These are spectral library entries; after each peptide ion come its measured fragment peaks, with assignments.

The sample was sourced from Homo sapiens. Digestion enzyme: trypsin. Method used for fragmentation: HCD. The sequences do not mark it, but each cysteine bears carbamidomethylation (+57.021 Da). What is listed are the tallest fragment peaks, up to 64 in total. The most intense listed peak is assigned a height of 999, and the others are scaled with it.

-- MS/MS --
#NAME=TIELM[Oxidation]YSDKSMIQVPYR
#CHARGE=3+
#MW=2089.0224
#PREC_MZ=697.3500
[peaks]
110.0716;52, 120.0808;49, 129.1021;72, 136.0757;420 immonium Y, 137.0326;31, 141.0662;29, 143.1178;38, 147.1124;31, 148.1175;26, 169.8772;26,
175.1189;73 y1, 183.1122;33, 187.1281;48, 187.1440;999 a2, 213.9916;65, 215.1384;294 b2, 219.1005;151, 243.1334;34 internal IE, 253.1168;157, 255.0187;48,
256.0013;58, 264.9812;34, 273.0287;52, 274.0130;40, 279.0974;60, 284.0091;397, 295.0113;69, 295.9944;39, 304.9961;43, 305.9904;392,
313.0233;219, 337.0218;228, 344.1812;91 b3, 382.1621;78, 424.5756;41, 435.2339;352 y3, 453.1998;149, 455.1810;60, 471.2103;560, 478.9792;64,
480.9593;48, 496.9893;86, 509.9965;130, 534.3054;144 y4, 590.8969;66, 662.3607;368 y5, 667.9539;55, 744.3683;66, 751.3970;47, 775.4442;181 y6,
801.4172;50, 817.3852;154 y13(2+), 842.4355;73, 873.9317;134 y14(2+), 874.9392;142, 906.4590;257, 929.4492;60 y15-18(2+), 938.4526;415 y15(2+), 993.5195;146 y8, 2005.4039;57
Confidence: 0.95

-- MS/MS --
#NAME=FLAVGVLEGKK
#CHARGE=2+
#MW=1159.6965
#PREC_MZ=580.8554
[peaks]
110.0714;16, 120.0809;450 immonium F, 129.1023;75 y1-18, 136.0755;35, 143.1180;65 internal AV-28, 147.1124;48 y1, 157.0965;12 internal VG, 157.1331;15 internal LA-28, 171.1121;37 internal AV, 185.1280;15 internal LA,
186.1235;41 internal GK, 187.1438;11, 199.1801;43, 227.1749;26, 233.1647;859 a2, 243.1334;15 internal LE, 244.1277;12, 256.0024;12, 261.1596;648 b2, 270.1811;11 internal GVL,
275.2070;10 y2, 284.0080;48, 299.2065;13, 315.1657;16 internal EGK, 319.0085;11, 327.2005;13 internal AVGV, 332.1959;424 b3, 332.2299;71 y3, 356.0712;15, 357.0672;16,
399.2224;11 internal GVLE, 403.2697;60 a4, 410.2338;11, 415.2609;37 y8(2+), 428.2480;14 internal LEGK, 431.2659;36 b4, 443.2613;31 y4-18, 450.7783;127 y9(2+), 454.9721;14, 461.2730;64 y4,
488.2856;11 b5, 496.9888;10, 507.3202;83 y10(2+), 550.2818;10, 569.3322;11, 574.3556;126 y5, 584.3427;15, 673.4218;67 y6, 683.4081;13, 730.4445;715 y7,
754.4432;40, 829.5128;351 y8, 882.5495;24, 900.5502;999 y9, 901.7332;17, 934.4701;40, 1013.6260;61 y10
Confidence: 0.99

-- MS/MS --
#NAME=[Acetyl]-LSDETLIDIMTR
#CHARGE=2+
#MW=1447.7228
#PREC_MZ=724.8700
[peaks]
101.5090;34, 120.0809;382, 128.1071;999 a1, 129.1020;58, 130.0866;55, 136.0757;219, 147.1119;50, 163.2786;38, 169.1329;69, 173.1288;56,
175.1189;199 y1, 185.1287;51, 187.1432;50, 197.1291;155, 201.1237;67 internal ID-28, 207.1139;81, 213.0858;54, 215.1396;220 a2, 225.1240;268 b2-18, 229.1190;47 internal ID,
231.1134;38, 243.1333;84 b2, 245.0763;53 internal DE, 259.1411;72 y2-17, 276.1641;52 y2, 284.1236;51, 299.0602;70, 326.1654;35, 328.1154;48 internal DET-18, 340.1528;64 b3-18,
346.1241;50 internal DET, 358.1603;179 b3, 359.0282;40, 407.2083;62 y3, 434.6494;37, 457.9719;39, 458.5583;42, 520.2915;597 y4, 552.2311;73, 570.2386;156 b5-18,
635.3158;241 y5, 748.3998;333 y6, 861.4864;322 y7, 883.1711;43, 883.7042;45, 889.4438;54, 962.5394;253 y8, 963.5253;162, 1091.5796;71 y9, 1167.8158;47,
1206.6052;233 y10, 1293.6272;55 y11
Confidence: 0.99

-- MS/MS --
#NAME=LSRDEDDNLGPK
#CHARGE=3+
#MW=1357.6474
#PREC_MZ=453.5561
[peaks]
120.0812;19, 127.0866;62 internal GP-28, 129.1021;124 y1-18, 130.0864;47 y1-17, 147.1122;76 y1, 155.0813;71 internal GP, 169.1334;17, 173.1288;15 a2, 201.1237;17 b2, 219.1496;13,
226.1347;13, 226.1540;104 y2-18, 227.1136;79, 230.0765;15 internal DN, 244.1393;38 internal SR, 244.1644;232 y2, 247.6330;16, 283.1763;16 y3-18, 301.1863;461 y3, 342.1414;15,
359.1659;123 internal SRD, 369.1220;15, 414.2703;154 y4, 432.3459;21, 460.2134;46, 464.9660;77, 472.2511;63 b4, 488.2098;86 internal SRDE, 505.2327;14, 511.2851;43 y5-17,
516.2032;18 internal RDED, 528.3153;123 y5, 571.2601;48 y10-17(2+), 573.2971;30 a5, 579.7699;85 y10(2+), 585.2275;15, 601.2920;51 b5, 603.2363;184, 605.7701;91, 608.2813;34,
614.2827;131 y11-18(2+), 614.7766;293 y11-17(2+), 623.2877;999 y11(2+), 627.3197;14, 628.2809;17, 631.2300;15, 643.3414;148 y6, 700.2512;14, 709.3383;14, 716.3218;49 b6,
718.2641;132, 758.3622;63 y7, 813.3364;14 b7-18, 814.2993;19, 831.3490;90 b7, 832.3077;77, 899.3871;29, 917.3973;66 a8, 927.3767;36 b8-18, 928.3640;14 b8-17,
945.3862;131 b8, 984.4141;16 y9-18, 985.3951;46 y9-17, 1002.4184;147 y9
Confidence: 0.99

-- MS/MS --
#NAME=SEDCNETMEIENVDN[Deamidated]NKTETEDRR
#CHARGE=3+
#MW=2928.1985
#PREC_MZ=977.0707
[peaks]
133.0428;212 immonium C(cam), 133.0605;224, 154.0496;206, 171.0763;178, 175.1185;469 y1, 189.0866;614 a2, 217.0815;795 b2, 227.0663;92, 244.0925;143 internal NE, 248.0695;151 internal DC-28,
275.0801;115 internal CN, 276.0643;178 internal DC, 314.0980;151 b3-18, 331.2193;913 y2, 332.1082;470 b3, 349.1340;138, 362.1370;115 internal ETM, 390.1089;125 internal DCN, 404.1234;119 internal CNE, 453.7155;105 y7(2+),
474.1274;109 b4-18, 492.1406;106 b4, 498.1440;104, 519.1479;109 internal EDCN, 574.7853;469 y9(2+), 632.2977;365 y10(2+), 676.3321;130 y5, 689.8130;290 y11(2+), 735.2222;118 b6, 739.3421;113 y12(2+),
783.2228;92, 787.3594;130 y6-18, 796.3663;343 y13(2+), 801.2318;120, 811.3125;92, 818.2532;99 b7-18, 851.8763;93 y14-18(2+), 852.3724;116 y14-17(2+), 860.3965;92, 860.8878;302 y14(2+),
908.4175;122 y15-18(2+), 917.4295;433 y15(2+), 973.4357;113 y16-17(2+), 981.9500;464 y16(2+), 1038.9557;142 y17-17(2+), 1039.9441;91, 1047.4716;522 y17(2+), 1075.9689;109, 1089.4753;176 y18-17(2+), 1097.9958;999 y18(2+),
1130.5349;149, 1148.5625;224 y9, 1153.4972;192, 1162.5144;399 y19(2+), 1211.0259;235 y20-17(2+), 1211.5120;179, 1219.5366;371 y20(2+), 1263.5868;236 y10, 1291.0325;97 y21-17(2+), 1291.5166;161,
1299.5383;128, 1300.0431;323, 1348.5248;124, 1357.0669;346 y22(2+)
Confidence: 0.95

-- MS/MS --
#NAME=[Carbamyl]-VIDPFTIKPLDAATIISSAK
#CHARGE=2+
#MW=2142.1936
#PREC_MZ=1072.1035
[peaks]
115.0863;219 a1, 129.1022;279 y1-18, 130.0862;73 y1-17, 136.0759;69, 143.0815;275 b1, 147.1129;127 y1, 187.1443;68, 213.0867;72 internal DP, 217.1334;155 internal PF-28, 218.1502;159 y2,
221.1287;74, 242.1862;72 internal IK, 245.1283;247 internal PF, 256.1655;140 b2, 272.1239;83, 302.1505;79, 305.1818;178 y3, 312.1553;134, 318.1814;92, 326.1708;130 internal IDP,
328.1657;707 internal PFT-18, 328.1864;142, 343.1613;114, 346.1758;661 internal PFT, 371.1919;260 b3, 392.2139;515 y4, 397.2086;109 internal PLDA, 397.2453;68, 414.1974;76, 431.2652;125,
441.2490;211, 443.1922;209, 459.2592;125 internal PFTI, 461.2028;128 internal DPFT, 468.2448;245 b4, 505.2979;280 y5, 551.2823;106, 556.2765;199, 569.2924;100 internal PLDAAT, 574.2859;91,
587.3547;129 internal PFTIK, 618.3807;76 y6, 635.3380;80, 657.8827;63 y13(2+), 664.3627;153, 682.3740;106, 697.3849;91, 719.4277;137 y7, 795.4553;69, 810.4752;146,
861.5006;142 y9, 877.9980;69 y17-18(2+), 887.0092;148 y17(2+), 976.5244;89 y10, 1064.0819;63, 1155.6252;76, 1168.6473;77 y12-18, 1186.6659;999 y12, 1296.7423;70 y13-18, 1314.7615;373 y13,
1381.7809;64, 1427.8181;81, 1528.8652;92, 1772.9803;67
Confidence: 0.98